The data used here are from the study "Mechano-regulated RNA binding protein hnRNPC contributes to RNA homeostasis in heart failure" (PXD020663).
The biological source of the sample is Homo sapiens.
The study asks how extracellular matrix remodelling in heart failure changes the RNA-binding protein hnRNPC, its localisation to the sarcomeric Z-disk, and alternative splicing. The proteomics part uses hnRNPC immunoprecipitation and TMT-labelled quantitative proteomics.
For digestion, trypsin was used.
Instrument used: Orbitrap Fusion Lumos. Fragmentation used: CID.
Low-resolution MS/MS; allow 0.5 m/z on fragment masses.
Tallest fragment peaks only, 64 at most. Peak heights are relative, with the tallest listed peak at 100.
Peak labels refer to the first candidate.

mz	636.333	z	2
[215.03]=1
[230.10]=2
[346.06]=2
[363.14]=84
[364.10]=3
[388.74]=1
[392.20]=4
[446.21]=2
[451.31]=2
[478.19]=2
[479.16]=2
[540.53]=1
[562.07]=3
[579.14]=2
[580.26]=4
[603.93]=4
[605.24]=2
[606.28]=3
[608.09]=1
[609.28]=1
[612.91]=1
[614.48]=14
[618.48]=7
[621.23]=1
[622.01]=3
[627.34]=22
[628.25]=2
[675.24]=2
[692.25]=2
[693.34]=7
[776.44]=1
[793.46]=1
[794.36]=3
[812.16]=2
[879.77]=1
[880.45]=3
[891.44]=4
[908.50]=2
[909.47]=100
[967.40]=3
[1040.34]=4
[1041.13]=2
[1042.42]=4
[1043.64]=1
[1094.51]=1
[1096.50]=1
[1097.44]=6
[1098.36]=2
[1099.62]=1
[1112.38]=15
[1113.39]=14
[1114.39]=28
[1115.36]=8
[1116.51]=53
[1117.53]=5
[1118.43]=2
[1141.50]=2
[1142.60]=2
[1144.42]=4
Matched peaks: 363.14 -> y3+ +MGR, 579.14 -> y5+ +TD, 880.45 -> y8+ +STL, 392.20 -> b1+ +[TMTpro]-S, 580.26 -> b3+ +ST, 693.34 -> b4+ +L, 794.36 -> b5+ +T, 909.47 -> b6+ +D, 1040.34 -> b7+ +M, 1097.44 -> b8+ +G, 346.06 -> y3-NH3+, 891.44 -> b6-H2O+, 451.31 -> a2+, 627.34 -> precursor-H2O++, 1098.36 -> b8+ M+1
Shortlist:
#1 [TMTpro]-SSTLTDMGR - near certain, 99%
Modifications: a TMTpro tag on the N-terminus
Chemical formula: C45[13C]7H91N13[15N]2O19S
Matched intensity: 54%
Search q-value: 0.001
Neutral mass: 1270.651 Da
Peptide ends: one end was not made by the enzyme
Order taken from the database: S2-T3